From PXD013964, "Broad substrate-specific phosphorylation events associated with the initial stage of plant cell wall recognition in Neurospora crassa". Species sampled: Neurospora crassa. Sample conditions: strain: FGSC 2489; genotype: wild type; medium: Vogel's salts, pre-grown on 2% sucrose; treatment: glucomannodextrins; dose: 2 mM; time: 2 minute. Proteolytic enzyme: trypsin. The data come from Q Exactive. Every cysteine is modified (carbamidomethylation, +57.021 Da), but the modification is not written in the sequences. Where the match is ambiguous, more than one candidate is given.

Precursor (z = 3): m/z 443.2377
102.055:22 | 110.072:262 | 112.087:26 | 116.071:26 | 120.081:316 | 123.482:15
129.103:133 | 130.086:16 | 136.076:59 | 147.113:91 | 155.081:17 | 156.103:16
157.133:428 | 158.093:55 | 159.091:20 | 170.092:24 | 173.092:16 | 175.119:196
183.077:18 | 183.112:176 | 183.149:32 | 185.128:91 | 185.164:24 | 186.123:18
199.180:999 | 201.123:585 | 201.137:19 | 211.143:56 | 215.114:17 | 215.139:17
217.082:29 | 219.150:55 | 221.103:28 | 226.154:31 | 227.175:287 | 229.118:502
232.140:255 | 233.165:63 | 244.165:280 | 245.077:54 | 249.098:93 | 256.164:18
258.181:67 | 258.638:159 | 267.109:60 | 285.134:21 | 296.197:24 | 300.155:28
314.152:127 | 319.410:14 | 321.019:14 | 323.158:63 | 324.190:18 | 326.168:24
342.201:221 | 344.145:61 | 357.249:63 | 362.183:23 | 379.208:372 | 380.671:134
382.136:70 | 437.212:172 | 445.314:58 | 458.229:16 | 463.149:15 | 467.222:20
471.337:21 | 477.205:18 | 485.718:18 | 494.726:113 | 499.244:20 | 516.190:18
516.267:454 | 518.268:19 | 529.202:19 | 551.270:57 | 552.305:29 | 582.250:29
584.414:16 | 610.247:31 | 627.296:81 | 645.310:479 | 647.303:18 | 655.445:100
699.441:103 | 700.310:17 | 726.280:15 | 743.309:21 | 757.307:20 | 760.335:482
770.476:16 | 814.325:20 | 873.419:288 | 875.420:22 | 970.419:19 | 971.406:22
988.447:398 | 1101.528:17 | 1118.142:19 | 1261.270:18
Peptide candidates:
1. ILLDLDEHFGR, very high
Modified residues: none
Calculated monoisotopic mass: 1326.6932 Da
Intensity explained: 74%
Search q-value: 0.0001
Protein: Mitochondrial aspartate-glutamate transporter AGC1 (NCU01241, Q1K816)
Protein positions: 672-682
Precursor neutral mass: 1326.691 Da
Order not fixed by the main ion series: none
Ions assigned:
imm E: 102.055
imm H: 110.072
imm R-NH3: 112.087
imm F: 120.081
y1-NH3: 158.093
y1: 175.119
a2: 199.180
internal LD-CO: 201.123
y2-NH3: 215.114
internal DE-CO: 217.082
b2: 227.175
internal LD: 229.118
y2: 232.140
internal DE: 245.077
internal EH-H2O: 249.098
y4^2: 258.638
internal EH: 267.109
internal HF: 285.134
y5-H2O^2: 314.152
y5^2: 323.158
internal LLD: 342.201
internal DLD: 344.145
y3-NH3: 362.183
y3: 379.208
y6^2: 380.671
internal DEH: 382.136
y7^2: 437.212
y8-H2O^2: 485.718
y8^2: 494.726
y4-NH3: 499.244
y4: 516.267
internal DEHF: 529.202
y9^2: 551.270
y5-H2O: 627.296
y5: 645.310
y6-NH3: 743.309
y6: 760.335
y7: 873.419
y8: 988.447
y9: 1101.528